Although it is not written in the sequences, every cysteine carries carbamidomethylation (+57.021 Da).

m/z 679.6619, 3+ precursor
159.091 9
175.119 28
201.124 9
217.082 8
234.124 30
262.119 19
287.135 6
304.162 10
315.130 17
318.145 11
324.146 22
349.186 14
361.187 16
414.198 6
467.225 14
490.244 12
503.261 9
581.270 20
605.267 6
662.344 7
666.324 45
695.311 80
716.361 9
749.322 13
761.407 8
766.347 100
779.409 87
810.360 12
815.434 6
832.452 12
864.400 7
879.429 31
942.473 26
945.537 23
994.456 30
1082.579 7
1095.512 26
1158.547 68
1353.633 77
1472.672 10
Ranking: {"KGYPGYLYTDLANNYER": "almost certain"}
PTMs: none; Molecular formula: C93H133N23O29; Calculated monoisotopic mass: 2035.9640 Da; Error: -0.0 ppm; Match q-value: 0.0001; Species: Nitrososphaera viennensis; Neutral mass: 2035.964 Da; Stretches of unproven order: K1-Y3, P4-G5
Fragment ions: 175.119 is y1, 304.162 is y2, 467.225 is y3, 581.270 is y4, 695.311 is y5, 766.347 is y6, 879.429 is y7, 994.456 is y8, 1095.512 is y9, 349.186 is b3, 503.261 is b5, 666.324 is b6, 779.409 is b7, 942.473 is b8, 1158.547 is b10, 287.135 is y2-NH3, 749.322 is y6-NH3, 1353.633 is y11-H2O, 217.082 is int(TD), 318.145 is int(GYP), 414.198 is int(DLAN)

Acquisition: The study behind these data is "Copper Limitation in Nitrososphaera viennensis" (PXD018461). The sample was sourced from Nitrososphaera viennensis EN76. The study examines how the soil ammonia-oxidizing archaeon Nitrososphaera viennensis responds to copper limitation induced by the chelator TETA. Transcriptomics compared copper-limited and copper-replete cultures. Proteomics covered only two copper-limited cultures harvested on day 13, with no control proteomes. Sample conditions: strain: EN76; material: cells; treatment: copper limitation (TETA chelator); time: 13 days; extract: TRIzol protein extract. Protein digestion was performed with trypsin. Instrument for these spectra: Q Exactive Plus. Where isotope peaks gave a fragment's charge, it was converted to its singly charged m/z.